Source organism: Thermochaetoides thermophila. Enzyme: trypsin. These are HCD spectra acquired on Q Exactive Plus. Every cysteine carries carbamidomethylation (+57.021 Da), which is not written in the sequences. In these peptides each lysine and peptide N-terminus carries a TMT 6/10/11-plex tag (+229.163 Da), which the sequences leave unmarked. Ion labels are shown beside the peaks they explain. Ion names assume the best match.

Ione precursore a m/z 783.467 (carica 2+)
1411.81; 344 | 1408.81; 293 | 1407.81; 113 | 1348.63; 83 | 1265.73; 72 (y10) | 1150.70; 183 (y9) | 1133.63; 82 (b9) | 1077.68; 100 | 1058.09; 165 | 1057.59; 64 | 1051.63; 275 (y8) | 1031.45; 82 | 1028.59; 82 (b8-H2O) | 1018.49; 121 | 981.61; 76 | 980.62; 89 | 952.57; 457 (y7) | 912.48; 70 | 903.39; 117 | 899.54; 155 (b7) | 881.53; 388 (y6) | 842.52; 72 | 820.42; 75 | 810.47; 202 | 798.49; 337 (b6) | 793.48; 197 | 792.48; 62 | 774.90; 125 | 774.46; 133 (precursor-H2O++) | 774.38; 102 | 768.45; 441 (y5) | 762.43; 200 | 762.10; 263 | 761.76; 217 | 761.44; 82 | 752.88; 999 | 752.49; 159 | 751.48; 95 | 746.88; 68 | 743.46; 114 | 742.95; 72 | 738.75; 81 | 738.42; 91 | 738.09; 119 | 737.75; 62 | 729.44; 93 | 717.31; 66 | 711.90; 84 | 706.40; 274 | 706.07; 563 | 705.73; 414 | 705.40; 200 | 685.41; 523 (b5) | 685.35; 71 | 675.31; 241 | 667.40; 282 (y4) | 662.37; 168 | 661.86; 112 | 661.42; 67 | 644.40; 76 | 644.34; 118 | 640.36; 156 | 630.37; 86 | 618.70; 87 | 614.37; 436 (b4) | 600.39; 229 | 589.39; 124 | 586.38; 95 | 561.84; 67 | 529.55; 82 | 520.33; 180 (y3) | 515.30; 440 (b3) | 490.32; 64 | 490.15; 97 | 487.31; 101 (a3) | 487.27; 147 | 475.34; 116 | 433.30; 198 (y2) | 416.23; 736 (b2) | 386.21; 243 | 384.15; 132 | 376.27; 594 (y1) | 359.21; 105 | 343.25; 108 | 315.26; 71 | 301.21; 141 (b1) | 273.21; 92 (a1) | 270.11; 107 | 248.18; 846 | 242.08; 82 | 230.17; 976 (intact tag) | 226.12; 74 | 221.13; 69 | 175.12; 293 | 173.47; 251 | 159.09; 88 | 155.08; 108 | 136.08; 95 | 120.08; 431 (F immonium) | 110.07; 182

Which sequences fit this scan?
ADVVALTFSGK (99%)

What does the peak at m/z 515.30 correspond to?
Identity of m/z 515.30: b3 - the first 3 residues (ADV), charge 1+.

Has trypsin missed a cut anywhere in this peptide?
There are none.